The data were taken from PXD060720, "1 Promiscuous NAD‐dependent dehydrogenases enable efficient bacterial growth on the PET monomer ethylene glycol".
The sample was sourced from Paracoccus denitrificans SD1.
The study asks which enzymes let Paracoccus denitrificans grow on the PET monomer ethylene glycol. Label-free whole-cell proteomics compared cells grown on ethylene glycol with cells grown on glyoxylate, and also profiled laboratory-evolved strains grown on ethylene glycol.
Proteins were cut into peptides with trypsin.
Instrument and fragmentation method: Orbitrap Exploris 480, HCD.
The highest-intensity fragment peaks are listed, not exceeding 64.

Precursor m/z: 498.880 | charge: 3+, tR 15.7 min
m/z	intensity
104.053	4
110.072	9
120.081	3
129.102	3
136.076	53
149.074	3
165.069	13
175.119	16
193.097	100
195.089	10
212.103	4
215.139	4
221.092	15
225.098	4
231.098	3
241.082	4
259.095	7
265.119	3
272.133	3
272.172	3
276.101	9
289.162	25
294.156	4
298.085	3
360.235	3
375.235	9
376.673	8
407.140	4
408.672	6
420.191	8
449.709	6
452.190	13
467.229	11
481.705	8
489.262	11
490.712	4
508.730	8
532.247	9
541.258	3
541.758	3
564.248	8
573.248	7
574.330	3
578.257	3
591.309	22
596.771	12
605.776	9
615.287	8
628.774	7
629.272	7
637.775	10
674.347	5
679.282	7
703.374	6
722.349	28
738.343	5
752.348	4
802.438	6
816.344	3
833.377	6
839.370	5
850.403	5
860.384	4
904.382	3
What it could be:
  GYEELSHM[Oxidation]QDNR, 99%
Modifications: oxidation on M8 | Molecular formula: C60H91N19O24S | Share of listed intensity explained: 55% | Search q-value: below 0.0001 | Protein match: RNA polymerase sigma factor RpoD (rpoD, A1B9E4) | Organism: Paracoccus denitrificans | Observed mass: 1493.618 Da | Residues whose order the peaks leave open: G1-Y2, S6-H7, Q9-D10
Fragment matches: {"175.119": "y1 +R", "289.162": "y2 +N", "532.247": "y4 +QD", "452.190": "y7(2+) +SHM[Oxidation]", "508.730": "y8(2+) +L", "573.248": "y9(2+) +E", "637.775": "y10(2+) +E", "221.092": "b2 +GY", "816.344": "b7", "272.133": "y2-NH3", "615.287": "y5-CH4SO", "839.370": "y7-CH4SO", "420.191": "y7-CH4SO(2+)", "564.248": "y9-H2O(2+)", "605.776": "y10-CH4SO(2+)", "628.774": "y10-H2O(2+)", "193.097": "a2", "225.098": "SH internal", "104.053": "imm. M", "110.072": "imm. H", "136.076": "imm. Y", "629.272": "y10-H2O(2+) iso1"}
Likely co-fragmented peptide: M[Oxidation]QMTDTVR, charge 2, m/z 499.22; its peaks: b2 276.101, y3 375.235, b3 407.140, y5 591.309, y6 722.349, y7 850.403